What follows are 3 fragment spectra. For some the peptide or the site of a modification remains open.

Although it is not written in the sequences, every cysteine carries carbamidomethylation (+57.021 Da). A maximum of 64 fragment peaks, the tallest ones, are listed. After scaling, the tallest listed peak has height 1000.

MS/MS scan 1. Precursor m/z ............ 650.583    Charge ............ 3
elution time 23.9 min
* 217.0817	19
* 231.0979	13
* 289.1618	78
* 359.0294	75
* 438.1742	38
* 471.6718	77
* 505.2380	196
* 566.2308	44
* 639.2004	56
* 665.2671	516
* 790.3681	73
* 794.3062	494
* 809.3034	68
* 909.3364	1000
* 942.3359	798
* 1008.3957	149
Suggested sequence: AGDGHQCTDVDECSENR
Est. probability: 99%
Modified residues: only the fixed ones; Molecular formula: C72H112N26O34S2; Monoisotopic mass: 1948.7276 Da; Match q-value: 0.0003
Fragment ions:
mz,ion
217.0817,int(TD)
289.1618,y2
438.1742,b5
471.6718,b9 2+
505.2380,y4
566.2308,b6
665.2671,y5
794.3062,y6
809.3034,b8-H2O
909.3364,y7
942.3359,b9
1008.3957,y8

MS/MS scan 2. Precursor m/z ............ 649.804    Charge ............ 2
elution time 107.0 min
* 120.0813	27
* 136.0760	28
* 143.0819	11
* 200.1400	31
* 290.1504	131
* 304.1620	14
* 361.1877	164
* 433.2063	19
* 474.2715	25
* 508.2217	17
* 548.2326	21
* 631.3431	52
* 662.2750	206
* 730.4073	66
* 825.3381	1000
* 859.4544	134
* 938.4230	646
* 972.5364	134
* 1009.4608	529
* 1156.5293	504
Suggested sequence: (carb)-VFALYNDEER
Est. probability: 80%
Alternatives: another sequence or form 20%
Fragment ions:
mz,ion
120.0813,imm. F
136.0760,imm. Y
143.0819,b1
290.1504,b2
304.1620,y2
361.1877,b3
433.2063,y3
474.2715,b4
548.2326,y4
662.2750,y5
825.3381,y6
938.4230,y7
1009.4608,y8
1156.5293,y9

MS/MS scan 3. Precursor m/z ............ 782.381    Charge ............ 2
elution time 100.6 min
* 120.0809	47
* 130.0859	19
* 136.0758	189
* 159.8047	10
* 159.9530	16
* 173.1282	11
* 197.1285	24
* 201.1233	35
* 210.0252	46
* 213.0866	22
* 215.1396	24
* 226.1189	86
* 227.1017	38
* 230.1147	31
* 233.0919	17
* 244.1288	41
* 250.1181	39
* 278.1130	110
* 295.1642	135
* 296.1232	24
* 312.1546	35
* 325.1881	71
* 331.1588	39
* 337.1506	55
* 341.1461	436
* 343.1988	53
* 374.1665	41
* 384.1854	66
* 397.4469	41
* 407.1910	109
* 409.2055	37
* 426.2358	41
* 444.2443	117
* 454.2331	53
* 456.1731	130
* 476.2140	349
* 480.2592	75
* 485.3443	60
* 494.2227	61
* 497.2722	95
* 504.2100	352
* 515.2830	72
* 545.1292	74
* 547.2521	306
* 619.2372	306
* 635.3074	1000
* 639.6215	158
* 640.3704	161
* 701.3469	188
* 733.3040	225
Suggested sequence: ITQTAEGLDPENYL
Est. probability: 99%
Modified residues: none; Molecular formula: C68H106N16O26; Monoisotopic mass: 1562.7464 Da; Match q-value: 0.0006
Fragment ions:
mz,ion
136.0758,imm. Y
197.1285,b2-H2O
215.1396,b2
295.1642,y2
325.1881,b3-H2O
331.1588,int(TQT)
341.1461,int(PEN)
343.1988,b3
409.2055,y3
426.2358,b4-H2O
444.2443,b4
456.1731,int(DPEN)
497.2722,b5-H2O
504.2100,int(PENY)
515.2830,b5
635.3074,y5
701.3469,b7
733.3040,y6-NH3

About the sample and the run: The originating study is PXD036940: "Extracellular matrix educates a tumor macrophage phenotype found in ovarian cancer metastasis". In terms of species, the sample is from Homo sapiens. Decellularized tissue sections; ECM enriched, solubilized in 8 M urea, reduced, alkylated, Lys-C and trypsin digested; label-free nanoUPLC-MS/MS (Orbitrap), Mascot search. Enzyme: trypsin. The instrument was Q Exactive.